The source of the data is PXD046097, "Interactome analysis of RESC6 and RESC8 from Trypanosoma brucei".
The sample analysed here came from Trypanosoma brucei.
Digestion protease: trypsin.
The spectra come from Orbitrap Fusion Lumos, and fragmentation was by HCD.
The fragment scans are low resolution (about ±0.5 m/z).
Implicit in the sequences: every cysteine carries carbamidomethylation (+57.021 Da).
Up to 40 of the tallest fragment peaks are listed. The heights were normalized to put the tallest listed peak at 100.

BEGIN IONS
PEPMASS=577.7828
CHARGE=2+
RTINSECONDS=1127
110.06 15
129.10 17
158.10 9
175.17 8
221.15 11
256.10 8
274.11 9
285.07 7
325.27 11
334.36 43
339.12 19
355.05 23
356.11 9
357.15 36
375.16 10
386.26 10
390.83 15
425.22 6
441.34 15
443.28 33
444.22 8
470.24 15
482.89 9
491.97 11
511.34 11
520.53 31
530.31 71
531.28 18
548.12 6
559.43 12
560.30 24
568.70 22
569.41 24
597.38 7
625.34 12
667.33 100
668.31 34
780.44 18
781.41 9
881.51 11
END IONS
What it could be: {"DGTTIHSGPGGR": "confident, 99%"}
Chemical formula: C46H75N17O18
Monoisotopic mass: 1153.5476 Da
Precursor mass error: +3.0 ppm
Bond coverage: 9 of 11
Fragment ions: 110.06 = Imm-H | 158.10 = y1-NH3 | 175.17 = y1 | 256.10 = b3-H2O | 274.11 = b3 | 334.36 = y7++ | 357.15 = b4-H2O | 375.16 = b4 | 386.26 = y4 | 390.83 = y8++ | 425.22 = y5-H2O | 441.34 = y9++ | 443.28 = y5 | 444.22 = y5 isotope | 470.24 = b5-H2O | 491.97 = y10++ | 511.34 = y11-H2O++ | 520.53 = y11++ | 530.31 = y6 | 531.28 = y6 isotope | 568.70 = prec-H2O++ | 597.38 = a6 | 625.34 = b6 | 667.33 = y7 | 668.31 = y7 isotope | 780.44 = y8 | 781.41 = y8 isotope | 881.51 = y9